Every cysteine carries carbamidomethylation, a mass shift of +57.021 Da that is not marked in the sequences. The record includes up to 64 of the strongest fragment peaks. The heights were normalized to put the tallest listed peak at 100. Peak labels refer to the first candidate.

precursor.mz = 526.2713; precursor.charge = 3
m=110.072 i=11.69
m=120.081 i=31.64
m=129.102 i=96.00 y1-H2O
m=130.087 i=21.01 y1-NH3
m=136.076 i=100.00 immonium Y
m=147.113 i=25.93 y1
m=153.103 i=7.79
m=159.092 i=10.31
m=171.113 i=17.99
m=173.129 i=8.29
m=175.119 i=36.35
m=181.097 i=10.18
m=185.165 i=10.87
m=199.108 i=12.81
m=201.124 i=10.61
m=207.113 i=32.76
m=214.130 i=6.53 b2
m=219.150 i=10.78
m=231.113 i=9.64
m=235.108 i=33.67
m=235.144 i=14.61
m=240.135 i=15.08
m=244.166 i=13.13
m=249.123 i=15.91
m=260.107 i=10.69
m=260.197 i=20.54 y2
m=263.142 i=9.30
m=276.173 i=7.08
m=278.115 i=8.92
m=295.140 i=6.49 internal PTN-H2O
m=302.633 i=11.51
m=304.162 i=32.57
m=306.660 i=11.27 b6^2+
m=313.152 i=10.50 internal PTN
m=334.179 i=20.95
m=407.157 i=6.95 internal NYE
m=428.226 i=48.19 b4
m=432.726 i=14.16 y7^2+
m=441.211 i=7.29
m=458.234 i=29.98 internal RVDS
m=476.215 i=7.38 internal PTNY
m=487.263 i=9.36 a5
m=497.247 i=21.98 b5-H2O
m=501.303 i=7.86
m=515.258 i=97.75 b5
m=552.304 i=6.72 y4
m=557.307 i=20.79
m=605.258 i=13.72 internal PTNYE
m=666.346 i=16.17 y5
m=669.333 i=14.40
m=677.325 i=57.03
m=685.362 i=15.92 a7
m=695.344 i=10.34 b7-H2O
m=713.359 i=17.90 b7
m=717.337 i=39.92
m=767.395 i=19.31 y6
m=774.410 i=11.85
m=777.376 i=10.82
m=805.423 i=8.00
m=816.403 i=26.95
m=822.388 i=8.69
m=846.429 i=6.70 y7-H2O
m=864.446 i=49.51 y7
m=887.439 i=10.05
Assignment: GRVDSPTPTNYELK, 0.99
Modified residues: none | Intensity explained: 52% | Cleavages seen: 10 of 13 | Source protein: Hsp90 co chaperone tebp (EmuJ_001059400, A0A068YKV0) | Location: 47-60 | Taxon: Echinococcus multilocularis | Precursor neutral mass: 1575.792 Da | Order not shown by the fragments: G1-R2, V3-D4, Y11-E12

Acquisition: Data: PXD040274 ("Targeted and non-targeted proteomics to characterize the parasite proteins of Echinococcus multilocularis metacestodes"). The specimen is from Echinococcus multilocularis. Sample details: material: metacestode vesicle tissue; method: nanoLC C18, Q Exactive, data-dependent label-free. Proteolytic enzyme: trypsin. Fragmentation was carried out by HCD.